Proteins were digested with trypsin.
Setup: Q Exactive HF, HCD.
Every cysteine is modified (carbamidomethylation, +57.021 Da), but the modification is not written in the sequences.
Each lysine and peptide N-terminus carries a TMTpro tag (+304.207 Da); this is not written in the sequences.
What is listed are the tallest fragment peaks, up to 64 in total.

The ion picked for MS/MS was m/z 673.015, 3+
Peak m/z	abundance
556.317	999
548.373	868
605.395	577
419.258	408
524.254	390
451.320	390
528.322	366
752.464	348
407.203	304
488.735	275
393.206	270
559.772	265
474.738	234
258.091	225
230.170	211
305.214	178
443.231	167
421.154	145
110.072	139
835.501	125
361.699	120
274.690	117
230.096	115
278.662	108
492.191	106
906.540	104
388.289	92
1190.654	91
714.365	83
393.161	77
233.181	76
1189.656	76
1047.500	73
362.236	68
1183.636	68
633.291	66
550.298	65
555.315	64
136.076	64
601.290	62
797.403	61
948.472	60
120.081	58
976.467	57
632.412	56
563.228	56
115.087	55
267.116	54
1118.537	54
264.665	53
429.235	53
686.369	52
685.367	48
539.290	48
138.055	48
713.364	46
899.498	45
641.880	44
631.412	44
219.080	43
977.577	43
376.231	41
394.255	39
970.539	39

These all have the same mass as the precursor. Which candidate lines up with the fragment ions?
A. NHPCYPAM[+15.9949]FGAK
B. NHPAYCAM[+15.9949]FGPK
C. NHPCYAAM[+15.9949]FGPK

Which one? C, NHPCYAAM[+15.9949]FGPK. b and y ions with a match: 7 for A, 15 for B and 18 for C.

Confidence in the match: 0.99
Interpreted peaks: {"556.317": "b2", "548.373": "y2", "605.395": "y3", "419.258": "b1", "524.254": "b6^2", "451.320": "y1", "528.322": "a2", "752.464": "y4", "407.203": "b4^2", "488.735": "b5^2", "559.772": "b7^2", "258.091": "int(PC)", "305.214": "whole tag", "421.154": "int(PCY)", "110.072": "imm. H", "835.501": "y5-CH4SO", "274.690": "y2^2", "230.096": "int(PC-CO)", "278.662": "b2^2", "492.191": "int(PCYA)", "906.540": "y6-CH4SO", "1047.500": "b6", "633.291": "b8^2", "136.076": "imm. Y", "948.472": "a5", "120.081": "imm. F", "976.467": "b5", "563.228": "int(PCYAA)", "1118.537": "b7", "539.290": "b2-NH3", "899.498": "y5", "219.080": "int(AM[+15.9949])", "977.577": "y7-CH4SO", "970.539": "y6"}